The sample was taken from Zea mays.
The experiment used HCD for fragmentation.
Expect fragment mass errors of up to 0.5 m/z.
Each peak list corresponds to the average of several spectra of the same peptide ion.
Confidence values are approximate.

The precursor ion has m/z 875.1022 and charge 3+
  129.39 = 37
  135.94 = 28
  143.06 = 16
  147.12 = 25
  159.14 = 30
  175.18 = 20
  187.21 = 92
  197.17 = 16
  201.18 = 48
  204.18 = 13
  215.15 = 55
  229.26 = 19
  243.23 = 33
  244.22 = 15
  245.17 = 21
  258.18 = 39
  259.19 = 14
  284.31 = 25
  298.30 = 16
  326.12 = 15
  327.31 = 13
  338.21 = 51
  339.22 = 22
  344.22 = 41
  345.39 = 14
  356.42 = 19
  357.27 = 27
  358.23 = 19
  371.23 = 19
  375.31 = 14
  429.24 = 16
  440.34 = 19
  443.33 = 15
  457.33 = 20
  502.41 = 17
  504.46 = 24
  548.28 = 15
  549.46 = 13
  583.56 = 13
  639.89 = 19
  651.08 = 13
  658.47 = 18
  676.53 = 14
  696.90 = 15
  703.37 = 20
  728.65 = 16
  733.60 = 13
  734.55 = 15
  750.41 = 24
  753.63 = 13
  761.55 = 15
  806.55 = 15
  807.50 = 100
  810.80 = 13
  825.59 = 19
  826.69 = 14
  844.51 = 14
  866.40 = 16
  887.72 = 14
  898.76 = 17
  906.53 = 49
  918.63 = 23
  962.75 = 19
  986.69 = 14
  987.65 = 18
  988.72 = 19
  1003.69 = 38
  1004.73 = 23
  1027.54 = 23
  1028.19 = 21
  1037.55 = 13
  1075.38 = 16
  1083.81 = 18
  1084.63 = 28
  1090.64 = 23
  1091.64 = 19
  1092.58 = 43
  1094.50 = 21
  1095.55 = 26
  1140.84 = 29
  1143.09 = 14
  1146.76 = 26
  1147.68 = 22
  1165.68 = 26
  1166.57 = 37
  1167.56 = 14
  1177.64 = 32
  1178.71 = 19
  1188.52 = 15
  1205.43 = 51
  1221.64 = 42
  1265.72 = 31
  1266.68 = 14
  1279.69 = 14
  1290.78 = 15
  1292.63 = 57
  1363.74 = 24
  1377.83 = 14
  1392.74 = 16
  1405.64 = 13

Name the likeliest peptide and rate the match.
TIEILEEEC[Carbamidomethyl]ESISSPNGSVVFRK - secure, 99%

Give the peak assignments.
- 147.12: y1
- 187.21: a2
- 197.17: b2-18
- 215.15: b2
- 344.22: b3
- 429.24: a4
- 457.33: b4
- 502.41: y9(2+)
- 658.47: b11-18(2+)
- 810.80: b14(2+)
- 898.76: y16(2+)
- 906.53: y8
- 988.72: b18(2+)
- 1003.69: y9
- 1004.73: y9 isotope
- 1027.54: y18(2+)
- 1090.64: y10
- 1091.64: y10 isotope
- 1140.84: y20(2+)
- 1177.64: y11
- 1178.71: y11 isotope
- 1205.43: y21(2+)
- 1290.78: y12
- 1377.83: y13

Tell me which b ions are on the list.
b2, b3, b4, b14 and b18.

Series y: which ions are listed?
y1, y8, y9, y10, y11, y12, y13, y16, y18, y20 and y21.